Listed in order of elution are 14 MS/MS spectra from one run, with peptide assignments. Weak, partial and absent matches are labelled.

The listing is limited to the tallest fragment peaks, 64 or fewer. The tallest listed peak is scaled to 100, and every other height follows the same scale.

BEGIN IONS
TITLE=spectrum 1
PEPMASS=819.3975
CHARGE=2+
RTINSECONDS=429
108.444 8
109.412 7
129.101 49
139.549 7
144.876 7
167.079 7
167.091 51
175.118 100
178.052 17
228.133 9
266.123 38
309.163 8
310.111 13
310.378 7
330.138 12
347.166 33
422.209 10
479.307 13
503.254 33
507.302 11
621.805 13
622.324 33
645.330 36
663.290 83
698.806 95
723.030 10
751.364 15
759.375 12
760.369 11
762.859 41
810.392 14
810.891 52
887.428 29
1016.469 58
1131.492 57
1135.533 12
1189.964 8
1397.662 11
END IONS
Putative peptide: no confident match

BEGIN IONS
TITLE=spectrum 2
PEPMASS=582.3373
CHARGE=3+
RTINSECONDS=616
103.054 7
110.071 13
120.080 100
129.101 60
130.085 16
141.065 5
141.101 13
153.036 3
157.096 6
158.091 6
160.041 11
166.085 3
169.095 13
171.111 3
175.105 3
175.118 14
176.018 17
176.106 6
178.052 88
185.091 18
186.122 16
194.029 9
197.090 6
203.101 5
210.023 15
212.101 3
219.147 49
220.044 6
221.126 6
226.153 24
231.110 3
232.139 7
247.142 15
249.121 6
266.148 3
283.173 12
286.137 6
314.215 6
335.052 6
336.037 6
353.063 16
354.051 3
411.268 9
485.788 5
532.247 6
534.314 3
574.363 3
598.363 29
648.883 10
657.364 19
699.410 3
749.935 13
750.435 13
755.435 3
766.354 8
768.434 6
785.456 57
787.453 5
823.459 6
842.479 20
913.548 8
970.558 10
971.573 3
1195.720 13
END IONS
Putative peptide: VFTTTPKK(+57.02)PNSALRK (tentative); VFTTTPK(+57.02)KPNSALRK (speculative)
The fragments leave the site open.
Matched peaks (best match):
120.08: immonium F
129.10: y1-H2O
785.46: y7
219.15: a2
598.36: y10 2+
130.09: y1-NH3
247.14: b2
750.44: y13 2+ isotope
749.94: y13 2+
1195.72: y10
648.88: y11 2+
411.27: internal PKK(+57.02)
768.43: y7-NH3
823.46: y14 2+
485.79: y8 2+
699.41: y12 2+
574.36: y5

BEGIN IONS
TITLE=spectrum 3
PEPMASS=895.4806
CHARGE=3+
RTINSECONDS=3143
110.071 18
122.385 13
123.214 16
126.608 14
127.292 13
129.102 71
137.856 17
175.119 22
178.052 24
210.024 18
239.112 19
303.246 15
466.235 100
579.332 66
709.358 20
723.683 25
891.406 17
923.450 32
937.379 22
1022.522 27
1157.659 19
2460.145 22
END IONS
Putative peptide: KIILTHEVSGLGAAGDVVDVKDGYAR with an M+1 precursor (tentative)
Matched peaks:
466.24: y4
923.45: y8
1022.52: y9
175.12: y1
709.36: y6
110.07: immonium H

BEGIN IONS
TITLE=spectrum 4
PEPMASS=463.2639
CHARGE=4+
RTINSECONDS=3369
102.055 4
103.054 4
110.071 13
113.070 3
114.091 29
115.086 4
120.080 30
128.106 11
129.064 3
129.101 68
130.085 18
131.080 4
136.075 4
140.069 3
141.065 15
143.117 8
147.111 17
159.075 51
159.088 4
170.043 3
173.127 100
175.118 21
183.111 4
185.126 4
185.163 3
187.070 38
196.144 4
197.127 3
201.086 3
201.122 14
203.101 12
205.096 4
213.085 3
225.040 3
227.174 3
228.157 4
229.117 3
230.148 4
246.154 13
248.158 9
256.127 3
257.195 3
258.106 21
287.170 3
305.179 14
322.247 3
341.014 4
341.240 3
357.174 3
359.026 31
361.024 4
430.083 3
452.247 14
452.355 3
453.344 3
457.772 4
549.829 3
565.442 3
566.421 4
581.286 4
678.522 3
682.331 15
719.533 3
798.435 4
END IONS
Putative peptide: SLDAAVKKQIITEFGTK with an M+1 precursor (good)
Order not shown by the fragments: S1-L2, D3-I11
Matched peaks:
173.13: a2
129.10: y1-H2O
120.08: immonium F
258.11: internal DAA
130.09: y1-NH3
147.11: y1
682.33: y6
452.25: y4
201.12: b2
305.18: y3
248.16: y2
102.06: immonium E
581.29: y5
183.11: b2-H2O
230.15: y2-H2O
357.17: internal DAAV
287.17: y3-H2O

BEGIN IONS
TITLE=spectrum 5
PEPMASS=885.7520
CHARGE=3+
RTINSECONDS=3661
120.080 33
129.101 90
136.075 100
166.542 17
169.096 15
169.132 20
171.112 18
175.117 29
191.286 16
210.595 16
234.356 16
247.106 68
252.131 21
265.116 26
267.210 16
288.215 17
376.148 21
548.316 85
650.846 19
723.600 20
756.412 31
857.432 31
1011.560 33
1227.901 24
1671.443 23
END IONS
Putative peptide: YTEVSGGPSPTADFSM(+15.99)GVVHAPYLR with an M+1 precursor (tentative)
Matched peaks:
136.08: immonium Y
548.32: y4
247.11: b2-H2O
120.08: immonium F
1011.56: y9
756.41: y6
175.12: y1
265.12: b2
376.15: b3-H2O
169.10: internal AP

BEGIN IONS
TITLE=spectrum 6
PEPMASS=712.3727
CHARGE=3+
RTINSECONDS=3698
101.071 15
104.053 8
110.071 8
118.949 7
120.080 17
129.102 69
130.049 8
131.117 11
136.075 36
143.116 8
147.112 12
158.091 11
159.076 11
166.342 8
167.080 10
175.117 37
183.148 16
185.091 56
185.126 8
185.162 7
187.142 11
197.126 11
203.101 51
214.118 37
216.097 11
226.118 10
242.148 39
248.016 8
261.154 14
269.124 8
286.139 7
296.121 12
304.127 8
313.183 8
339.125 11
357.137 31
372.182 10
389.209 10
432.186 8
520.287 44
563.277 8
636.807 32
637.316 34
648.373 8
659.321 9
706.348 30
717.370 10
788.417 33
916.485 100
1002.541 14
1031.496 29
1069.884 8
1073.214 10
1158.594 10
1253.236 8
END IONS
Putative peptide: IQASYIGDQGVTLANTLQNK with an M+1 precursor (good)
Order not shown by the fragments: I1-Q2, S4-Y5, I6-V11, T12-L13, A14-L17
Matched peaks:
129.10: y1-H2O
242.15: b2
136.08: immonium Y
788.42: y7
101.07: immonium Q
261.15: y2
1002.54: y9
147.11: y1
389.21: y3
372.18: y3-NH3
313.18: b3
563.28: b5

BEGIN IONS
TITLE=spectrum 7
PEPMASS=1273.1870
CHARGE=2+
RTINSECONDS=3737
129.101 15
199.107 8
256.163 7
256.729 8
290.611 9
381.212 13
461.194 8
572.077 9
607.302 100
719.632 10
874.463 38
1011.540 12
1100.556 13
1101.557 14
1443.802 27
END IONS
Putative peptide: VKVYEAIVKGENIPEPGIPESFK with an M+2 precursor (tentative)
Matched peaks:
607.30: y5
874.46: y8
1443.80: b13
129.10: y1-H2O
1101.56: y10 isotope
381.21: y3
1100.56: y10

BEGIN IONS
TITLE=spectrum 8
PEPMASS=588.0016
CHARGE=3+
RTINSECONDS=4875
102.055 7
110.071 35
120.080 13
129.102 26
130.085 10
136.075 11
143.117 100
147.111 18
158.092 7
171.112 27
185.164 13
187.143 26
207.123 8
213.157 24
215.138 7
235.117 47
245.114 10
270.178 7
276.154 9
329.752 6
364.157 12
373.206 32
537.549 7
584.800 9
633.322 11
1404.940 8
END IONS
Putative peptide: AVVLLPHELLTAMPEK with an M+1 precursor (good)
Order not shown by the fragments: A1-V2, H7-M13
Matched peaks:
143.12: a2
235.12: internal PH
110.07: immonium H
373.21: y3
171.11: b2
187.14: internal LT-CO
129.10: y1-H2O
213.16: internal VL
147.11: y1
185.16: internal VL-CO
364.16: internal PHE
633.32: y11 2+
130.09: y1-NH3
584.80: y10 2+
276.15: y2
207.12: internal PH-CO
102.06: immonium E
270.18: b3
215.14: internal LT

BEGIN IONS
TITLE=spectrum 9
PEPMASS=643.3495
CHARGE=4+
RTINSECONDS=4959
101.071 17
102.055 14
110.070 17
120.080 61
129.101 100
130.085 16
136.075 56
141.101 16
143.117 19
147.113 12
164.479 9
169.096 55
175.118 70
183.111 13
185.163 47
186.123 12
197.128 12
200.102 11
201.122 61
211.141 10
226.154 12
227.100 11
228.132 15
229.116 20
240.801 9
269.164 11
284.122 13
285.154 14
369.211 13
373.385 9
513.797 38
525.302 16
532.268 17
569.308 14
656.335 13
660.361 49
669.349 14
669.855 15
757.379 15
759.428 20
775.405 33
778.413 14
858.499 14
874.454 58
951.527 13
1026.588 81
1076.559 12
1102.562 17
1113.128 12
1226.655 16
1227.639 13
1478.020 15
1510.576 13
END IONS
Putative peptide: KPEGIYSVIDLQAEPAVVKELDR with an M+1 precursor (firm)
Order not shown by the fragments: K1-P2, E3-I5, Y6-S7, I9-D10, L11-Q12, A13-E14, P15-A16, E20-D22
Matched peaks:
1026.59: y9
175.12: y1
201.12: internal ID-CO
874.45: b8
136.08: immonium Y
169.10: b3-H2O 2+
660.36: y5
513.80: y9 2+
775.41: b7
229.12: internal ID
759.43: y6
1102.56: b10
101.07: immonium Q
532.27: y4
525.30: b5
1226.66: y11
669.86: y12-NH3 2+ isotope
757.38: b7-H2O
102.06: immonium E
858.50: y7
569.31: y10-H2O 2+
669.35: y12-NH3 2+
284.12: internal PEG
226.15: b2
227.10: internal PE
200.10: internal QA

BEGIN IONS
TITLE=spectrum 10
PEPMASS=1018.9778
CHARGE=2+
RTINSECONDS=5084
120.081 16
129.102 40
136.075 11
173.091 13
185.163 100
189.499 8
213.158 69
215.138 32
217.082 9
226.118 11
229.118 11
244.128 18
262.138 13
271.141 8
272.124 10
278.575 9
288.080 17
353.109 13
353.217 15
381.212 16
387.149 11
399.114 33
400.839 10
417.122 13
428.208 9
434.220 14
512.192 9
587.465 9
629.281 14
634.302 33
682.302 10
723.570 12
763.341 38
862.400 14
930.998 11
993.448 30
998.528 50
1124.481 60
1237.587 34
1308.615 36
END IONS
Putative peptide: VLEDGDVAIMMVEAEATDK with an M+1 precursor (firm)
Order not shown by the fragments: V1-L2, E3-D6, A14-E15, A16-T17, D18-K19
Matched peaks:
185.16: a2
213.16: b2
1124.48: y10
129.10: y1-H2O
763.34: y7
1308.62: y12
1237.59: y11
634.30: y6
993.45: y9
244.13: y2-H2O
288.08: internal DGD
629.28: b6
434.22: y4
862.40: y8
417.12: internal EDGD
173.09: internal AT
262.14: y2
229.12: internal VE
387.15: internal DGDV
272.12: internal GDV
217.08: internal TD

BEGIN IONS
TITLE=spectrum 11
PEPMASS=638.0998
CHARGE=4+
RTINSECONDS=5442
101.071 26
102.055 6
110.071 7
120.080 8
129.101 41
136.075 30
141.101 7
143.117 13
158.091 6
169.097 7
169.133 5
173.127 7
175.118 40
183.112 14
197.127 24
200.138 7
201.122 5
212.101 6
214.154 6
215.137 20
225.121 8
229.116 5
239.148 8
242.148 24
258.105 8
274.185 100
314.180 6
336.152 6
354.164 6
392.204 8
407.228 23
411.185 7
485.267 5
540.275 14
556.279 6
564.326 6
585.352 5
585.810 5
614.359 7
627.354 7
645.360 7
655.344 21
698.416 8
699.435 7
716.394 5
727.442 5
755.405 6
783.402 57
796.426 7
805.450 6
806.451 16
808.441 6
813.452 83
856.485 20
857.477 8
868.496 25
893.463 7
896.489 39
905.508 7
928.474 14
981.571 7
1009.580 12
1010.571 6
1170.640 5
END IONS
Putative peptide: NIRDGVQLLQELGALDPAQKDVR with an M+1 precursor (firm)
Order not shown by the fragments: N1-G5, Q10-L15, Q19-D21
Matched peaks:
274.19: y2
813.45: y7
783.40: b7
175.12: y1
896.49: b8
101.07: immonium Q
868.50: a8
242.15: internal QL
407.23: y7 2+
655.34: b6
928.47: y8
540.28: internal PAQKD
1009.58: b9
258.11: internal QE
392.20: b7 2+
627.35: y5-H2O
141.10: internal PA-CO
981.57: a9
200.14: a2
796.43: y7-NH3
169.10: internal PA
645.36: y5
314.18: y5-H2O 2+
755.41: a7
556.28: b5
214.15: internal QL-CO
102.06: immonium E
158.09: y1-NH3
201.12: internal LD-CO
229.12: internal LD
716.39: y6

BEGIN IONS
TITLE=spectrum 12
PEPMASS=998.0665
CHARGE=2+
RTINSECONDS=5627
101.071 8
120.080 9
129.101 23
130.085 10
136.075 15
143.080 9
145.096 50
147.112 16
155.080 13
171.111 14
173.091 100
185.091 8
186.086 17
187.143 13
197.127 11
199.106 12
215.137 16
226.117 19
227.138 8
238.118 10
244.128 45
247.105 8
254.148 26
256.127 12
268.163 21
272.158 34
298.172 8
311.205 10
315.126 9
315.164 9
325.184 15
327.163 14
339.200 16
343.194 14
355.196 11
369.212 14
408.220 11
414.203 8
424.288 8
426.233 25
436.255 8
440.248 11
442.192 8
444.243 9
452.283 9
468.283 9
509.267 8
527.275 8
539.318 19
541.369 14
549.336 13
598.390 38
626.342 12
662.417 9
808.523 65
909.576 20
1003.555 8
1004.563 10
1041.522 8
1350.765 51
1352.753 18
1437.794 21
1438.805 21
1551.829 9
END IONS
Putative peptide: TAVATLSPTGWTPIGPALLK with an M+1 precursor (firm)
Order not shown by the fragments: T1-A2, P8-W11, P13-I14, P16-L19
Matched peaks:
173.09: b2
808.52: y8
1350.77: y13
145.10: a2
598.39: y6
272.16: b3
254.15: b3-H2O
426.23: b5-H2O
129.10: y1-H2O
1438.81: y14 isotope
268.16: internal PIG
1437.79: y14
909.58: y9
226.12: internal GPA
539.32: b6-H2O
339.20: internal IGPA
147.11: y1
215.14: internal TL
325.18: b4-H2O
369.21: internal TPIG
343.19: b4
171.11: internal AV
541.37: y5
155.08: b2-H2O
187.14: internal TL-CO
549.34: internal PIGPAL
199.11: internal PT
626.34: b7-H2O
256.13: internal PTG
197.13: internal TL-H2O
238.12: internal PTG-H2O
130.09: y1-NH3
444.24: b5
298.17: internal LSP
436.26: internal PIGPA
185.09: internal SP

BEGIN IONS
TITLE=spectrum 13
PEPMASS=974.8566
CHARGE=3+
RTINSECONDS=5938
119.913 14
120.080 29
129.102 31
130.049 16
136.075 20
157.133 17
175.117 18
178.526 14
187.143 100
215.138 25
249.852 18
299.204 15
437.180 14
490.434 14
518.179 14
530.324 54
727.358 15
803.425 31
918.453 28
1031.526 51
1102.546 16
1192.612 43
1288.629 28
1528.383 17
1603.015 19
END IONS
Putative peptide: TIVGAVVRQPDVGGGILDAALDASDELIR with an M+2 precursor (good); TIVGAVVRQ(+0.98)PDVGGGILDAALDASDELIR with an M+1 precursor (speculative)
Either deamidation, or the instrument picked a heavier isotope.
Order not shown by the fragments: T1-I2, V3-L17, D18-A19, A23-D25, E26-I28
Matched peaks (best match):
187.14: a2
530.32: y4
1031.53: y9
803.43: y7
1288.63: y12
918.45: y8
215.14: b2
175.12: y1
1102.55: y10

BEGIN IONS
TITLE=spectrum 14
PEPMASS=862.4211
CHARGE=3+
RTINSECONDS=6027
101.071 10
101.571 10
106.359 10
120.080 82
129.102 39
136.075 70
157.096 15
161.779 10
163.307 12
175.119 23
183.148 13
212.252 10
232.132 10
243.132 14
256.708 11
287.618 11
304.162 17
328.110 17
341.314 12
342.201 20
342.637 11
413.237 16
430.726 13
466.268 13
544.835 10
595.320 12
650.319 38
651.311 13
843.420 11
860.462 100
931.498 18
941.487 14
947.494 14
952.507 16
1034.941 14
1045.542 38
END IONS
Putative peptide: GVFEDVVDETVSYVNAPLFAQER with an M+1 precursor (good)
Order not shown by the fragments: G1-V2, E4-V14, P17-L18, F19-E22
Matched peaks:
860.46: y7
120.08: immonium F
136.08: immonium Y
129.10: a2
650.32: y5
1045.54: y9
175.12: y1
931.50: y8
304.16: b3
157.10: b2
101.07: immonium Q

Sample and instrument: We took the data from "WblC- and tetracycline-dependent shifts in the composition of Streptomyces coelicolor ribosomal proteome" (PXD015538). The material is from Streptomyces coelicolor A3(2). YEME cultures treated with 0.25 µg/ml tetracycline for 2 h; 70S ribosomes purified by sucrose gradient, urea denatured, reduced, alkylated, trypsin digested, C18 cleaned; nanoLC C18 100 min gradient, Q Exactive HCD, label-free quantification in MaxQuant. Conditions of this sample: strain: A3(2); material: 70S ribosome fraction; genotype: wild type; treatment: untreated. Protease: trypsin. Instrument: Q Exactive, HCD.